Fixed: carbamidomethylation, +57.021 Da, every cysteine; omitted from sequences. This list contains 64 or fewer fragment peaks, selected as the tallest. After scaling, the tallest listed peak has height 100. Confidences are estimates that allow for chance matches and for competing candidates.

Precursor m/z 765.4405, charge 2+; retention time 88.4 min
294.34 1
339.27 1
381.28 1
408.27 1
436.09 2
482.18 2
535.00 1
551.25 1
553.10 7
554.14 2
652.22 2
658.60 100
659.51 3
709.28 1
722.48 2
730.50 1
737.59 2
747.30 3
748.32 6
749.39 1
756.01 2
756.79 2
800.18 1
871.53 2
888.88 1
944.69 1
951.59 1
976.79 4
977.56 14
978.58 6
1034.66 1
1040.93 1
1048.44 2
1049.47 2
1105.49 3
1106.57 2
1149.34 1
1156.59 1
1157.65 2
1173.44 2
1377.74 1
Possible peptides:
* DVPLGAPLCIIVEK[Label:13C(6)]	90%
PTMs: a heavy SILAC label on K14 | Calculated monoisotopic mass: 1528.8630 Da | Precursor mass error: +2.2 ppm | Bond coverage: 4 of 13 | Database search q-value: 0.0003 | Species: Mus musculus
Ion assignments: 658.60 -> y(12) 2+; 977.56 -> y(8); 553.10 -> b(6); 978.58 -> y(8) M+1; 1105.49 -> y(10); 1048.44 -> y(9); 1106.57 -> y(10) M+1; 554.14 -> b(6) M+1

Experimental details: The specimen is from Mus musculus. Experimental condition: strain: TtT/GF; material: cultured cells; silac mix: vehicle (light) and SB431542 TGFβ receptor I inhibitor (heavy); fraction: fraction 3. The digestion used trypsin. Recorded on LTQ Orbitrap. MS2 resolution: low (0.5 m/z tolerance).